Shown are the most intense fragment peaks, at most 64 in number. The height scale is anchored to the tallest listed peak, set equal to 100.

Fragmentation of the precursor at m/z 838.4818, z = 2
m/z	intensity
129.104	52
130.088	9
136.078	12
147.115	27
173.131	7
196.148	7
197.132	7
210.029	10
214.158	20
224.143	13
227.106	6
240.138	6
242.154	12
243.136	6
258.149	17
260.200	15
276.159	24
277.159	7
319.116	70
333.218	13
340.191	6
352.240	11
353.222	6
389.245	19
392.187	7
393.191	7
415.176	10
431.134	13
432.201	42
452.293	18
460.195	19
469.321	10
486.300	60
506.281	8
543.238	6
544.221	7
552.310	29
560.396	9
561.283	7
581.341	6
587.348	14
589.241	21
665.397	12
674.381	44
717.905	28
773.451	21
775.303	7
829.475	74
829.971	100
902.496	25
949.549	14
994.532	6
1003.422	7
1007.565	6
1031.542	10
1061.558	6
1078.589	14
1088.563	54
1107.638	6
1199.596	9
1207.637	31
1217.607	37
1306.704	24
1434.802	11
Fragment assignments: parent-NH3++ = 829.97; parent-H2O++ = 829.48; y1-H2O+ = 129.10; y10+ = 1207.64; y4+ = 552.31; y12++ = 717.91; y1+ = 147.12; y2+ = 276.16; y11+ = 1306.70; a2+ = 214.16; y3+ = 389.25; b4-NH3+ = 452.29; y2-H2O+ = 258.15; y9+ = 1078.59; y8+ = 949.55; b2-H2O+ = 224.14; b2+ = 242.15; immonium Y = 136.08; y5+ = 665.40; b3-H2O+ = 352.24; y12+ = 1434.80; b4+ = 469.32; y1-NH3+ = 130.09; b9++ = 506.28; b5-NH3+ = 581.34; b3-NH3+ = 353.22; y9-NH3+ = 1061.56; b9-NH3+ = 994.53
Possible identities:
1) QLKVEEGQVIYIEK	very high
Mods: none | Formula: C76H126N18O24 | Backbone bonds with an ion: 10 of 13 | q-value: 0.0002 | Organism: Brochothrix thermosphacta | Order not shown by the fragments: Q1-L2, G7-V9

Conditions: Recorded for this sample: material: bacterial cells; medium: meat simulation medium; time: exponential growth phase. The proteins underwent trypsin digestion. The instrument in this experiment was Q Exactive HF-X; ions were fragmented by HCD.